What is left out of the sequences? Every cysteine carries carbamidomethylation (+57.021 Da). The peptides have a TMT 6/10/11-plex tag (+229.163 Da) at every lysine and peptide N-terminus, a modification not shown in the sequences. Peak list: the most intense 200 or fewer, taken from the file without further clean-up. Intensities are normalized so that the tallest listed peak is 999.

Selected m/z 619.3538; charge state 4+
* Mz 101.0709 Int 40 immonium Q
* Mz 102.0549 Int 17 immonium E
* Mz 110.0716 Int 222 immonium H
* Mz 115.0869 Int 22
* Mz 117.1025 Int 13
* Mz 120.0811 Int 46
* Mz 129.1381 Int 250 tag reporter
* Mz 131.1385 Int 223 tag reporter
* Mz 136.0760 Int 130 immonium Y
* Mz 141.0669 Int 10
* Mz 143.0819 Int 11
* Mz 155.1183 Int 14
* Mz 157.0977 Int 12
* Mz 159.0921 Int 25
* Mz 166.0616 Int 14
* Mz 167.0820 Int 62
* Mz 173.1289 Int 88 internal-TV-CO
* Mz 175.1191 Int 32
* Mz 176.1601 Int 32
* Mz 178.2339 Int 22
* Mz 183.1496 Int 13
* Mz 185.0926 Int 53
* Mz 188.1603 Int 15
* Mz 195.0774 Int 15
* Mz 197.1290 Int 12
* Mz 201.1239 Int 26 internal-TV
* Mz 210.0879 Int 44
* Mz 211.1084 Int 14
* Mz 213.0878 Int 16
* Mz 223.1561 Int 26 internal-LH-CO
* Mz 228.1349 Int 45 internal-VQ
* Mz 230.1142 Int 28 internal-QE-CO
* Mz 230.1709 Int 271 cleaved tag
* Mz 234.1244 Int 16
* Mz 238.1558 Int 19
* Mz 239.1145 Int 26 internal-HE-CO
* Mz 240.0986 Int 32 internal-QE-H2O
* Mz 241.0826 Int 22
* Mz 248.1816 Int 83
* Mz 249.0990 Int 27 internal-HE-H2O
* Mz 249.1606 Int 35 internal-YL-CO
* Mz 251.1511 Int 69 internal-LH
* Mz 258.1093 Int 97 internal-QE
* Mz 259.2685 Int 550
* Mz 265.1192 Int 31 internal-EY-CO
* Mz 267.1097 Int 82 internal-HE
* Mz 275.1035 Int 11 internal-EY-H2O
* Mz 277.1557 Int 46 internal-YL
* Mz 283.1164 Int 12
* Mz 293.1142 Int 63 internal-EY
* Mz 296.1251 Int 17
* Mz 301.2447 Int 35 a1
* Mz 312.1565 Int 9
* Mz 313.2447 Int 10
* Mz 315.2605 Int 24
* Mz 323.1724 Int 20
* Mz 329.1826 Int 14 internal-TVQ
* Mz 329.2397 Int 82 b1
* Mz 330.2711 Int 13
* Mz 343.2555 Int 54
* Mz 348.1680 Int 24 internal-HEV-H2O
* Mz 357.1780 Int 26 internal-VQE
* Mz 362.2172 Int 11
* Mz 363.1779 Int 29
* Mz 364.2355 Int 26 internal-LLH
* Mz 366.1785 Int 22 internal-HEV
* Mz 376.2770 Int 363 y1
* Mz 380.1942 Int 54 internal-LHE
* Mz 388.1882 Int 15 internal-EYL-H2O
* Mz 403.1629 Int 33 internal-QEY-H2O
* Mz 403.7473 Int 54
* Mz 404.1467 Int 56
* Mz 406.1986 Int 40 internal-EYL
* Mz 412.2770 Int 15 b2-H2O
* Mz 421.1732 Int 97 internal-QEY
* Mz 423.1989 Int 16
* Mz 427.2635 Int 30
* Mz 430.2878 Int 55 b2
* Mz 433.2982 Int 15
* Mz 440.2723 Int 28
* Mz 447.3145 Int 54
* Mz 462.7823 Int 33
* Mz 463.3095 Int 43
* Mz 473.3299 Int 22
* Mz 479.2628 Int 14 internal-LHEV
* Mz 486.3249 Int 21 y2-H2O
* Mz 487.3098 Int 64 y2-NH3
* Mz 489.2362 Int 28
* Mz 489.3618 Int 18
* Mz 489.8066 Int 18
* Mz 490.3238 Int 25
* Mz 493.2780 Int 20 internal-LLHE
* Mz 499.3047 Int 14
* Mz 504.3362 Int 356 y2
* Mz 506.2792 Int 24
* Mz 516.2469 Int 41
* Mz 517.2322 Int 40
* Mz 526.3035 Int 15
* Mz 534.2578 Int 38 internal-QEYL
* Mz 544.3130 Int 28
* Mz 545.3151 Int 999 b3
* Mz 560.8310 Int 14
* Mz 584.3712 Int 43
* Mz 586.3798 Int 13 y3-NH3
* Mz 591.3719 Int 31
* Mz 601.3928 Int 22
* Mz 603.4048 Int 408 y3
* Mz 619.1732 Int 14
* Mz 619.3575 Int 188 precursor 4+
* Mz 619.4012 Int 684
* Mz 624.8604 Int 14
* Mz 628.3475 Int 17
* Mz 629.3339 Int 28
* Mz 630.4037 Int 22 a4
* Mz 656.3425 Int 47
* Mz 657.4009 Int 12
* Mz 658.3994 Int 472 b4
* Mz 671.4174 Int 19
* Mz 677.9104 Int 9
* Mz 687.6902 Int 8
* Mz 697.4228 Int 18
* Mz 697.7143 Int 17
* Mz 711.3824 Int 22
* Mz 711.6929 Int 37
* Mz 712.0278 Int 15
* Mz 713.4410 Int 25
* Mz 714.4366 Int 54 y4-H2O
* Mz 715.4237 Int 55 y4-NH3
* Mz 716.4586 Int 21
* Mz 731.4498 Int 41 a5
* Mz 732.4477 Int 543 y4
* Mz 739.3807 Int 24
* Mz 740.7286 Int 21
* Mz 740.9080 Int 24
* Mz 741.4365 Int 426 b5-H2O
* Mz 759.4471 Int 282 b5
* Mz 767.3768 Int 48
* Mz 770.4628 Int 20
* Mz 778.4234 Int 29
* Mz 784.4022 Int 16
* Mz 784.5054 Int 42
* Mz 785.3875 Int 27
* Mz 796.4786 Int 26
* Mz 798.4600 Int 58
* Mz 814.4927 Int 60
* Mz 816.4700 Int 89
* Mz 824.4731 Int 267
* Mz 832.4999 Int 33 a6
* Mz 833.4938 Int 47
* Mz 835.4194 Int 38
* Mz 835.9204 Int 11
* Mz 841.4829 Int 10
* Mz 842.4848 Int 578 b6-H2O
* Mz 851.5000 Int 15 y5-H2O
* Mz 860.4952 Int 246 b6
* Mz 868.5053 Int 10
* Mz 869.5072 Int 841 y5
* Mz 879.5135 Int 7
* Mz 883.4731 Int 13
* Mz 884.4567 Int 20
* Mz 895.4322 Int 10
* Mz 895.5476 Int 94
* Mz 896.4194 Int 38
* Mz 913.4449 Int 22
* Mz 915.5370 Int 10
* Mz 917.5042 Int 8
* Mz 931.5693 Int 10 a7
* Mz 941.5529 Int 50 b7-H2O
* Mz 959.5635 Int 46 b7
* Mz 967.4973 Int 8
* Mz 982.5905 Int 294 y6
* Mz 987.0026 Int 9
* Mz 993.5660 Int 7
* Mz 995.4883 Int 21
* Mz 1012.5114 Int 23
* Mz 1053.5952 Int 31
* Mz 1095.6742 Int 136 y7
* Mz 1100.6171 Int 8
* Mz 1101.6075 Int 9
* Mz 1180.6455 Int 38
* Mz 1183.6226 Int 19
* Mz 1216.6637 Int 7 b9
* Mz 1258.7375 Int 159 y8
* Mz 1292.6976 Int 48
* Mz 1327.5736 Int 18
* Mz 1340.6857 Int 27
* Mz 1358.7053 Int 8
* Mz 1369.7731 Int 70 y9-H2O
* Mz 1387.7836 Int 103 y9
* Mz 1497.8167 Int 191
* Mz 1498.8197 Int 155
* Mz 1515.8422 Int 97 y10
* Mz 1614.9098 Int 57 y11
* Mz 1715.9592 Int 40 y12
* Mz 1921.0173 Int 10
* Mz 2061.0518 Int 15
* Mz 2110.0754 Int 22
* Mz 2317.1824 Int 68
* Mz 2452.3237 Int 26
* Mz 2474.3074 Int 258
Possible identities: {"VTDLTTVQEYLLHEVQK": 0.99}
Chemical formula: C106[13C]8H186N24[15N]2O34 | Monoisotopic mass: 2473.3834 Da | Matched intensity: 65% | Bond coverage: 16 of 16 | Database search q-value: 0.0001 | Protein's organism: Bacillus subtilis | Measured neutral mass: 2473.386 Da

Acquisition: Taxonomy: Bacillus subtilis PY79. Conditions of this sample: strain: PY79; material: mature spores; extract: high pH reversed-phase peptide fraction; fraction: 5. Digestion was done with trypsin. Measurements were performed with Orbitrap Fusion as the instrument.